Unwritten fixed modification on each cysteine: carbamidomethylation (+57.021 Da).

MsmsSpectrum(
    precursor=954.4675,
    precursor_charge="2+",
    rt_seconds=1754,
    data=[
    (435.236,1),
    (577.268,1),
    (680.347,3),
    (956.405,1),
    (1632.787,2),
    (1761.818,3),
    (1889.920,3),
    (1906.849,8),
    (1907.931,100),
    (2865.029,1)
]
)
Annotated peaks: b(5) = 577.268 | b(14) = 1632.787 | b(15) +E = 1761.818 | p = 1907.931
Likeliest peptide: (pyro)-QTHINLQSQRPSCVEK (low, 60%) or anything else (low, 40%)

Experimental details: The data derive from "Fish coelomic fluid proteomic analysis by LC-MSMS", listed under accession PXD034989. Digested with trypsin. The experiment used timsTOF Pro as its mass spectrometer.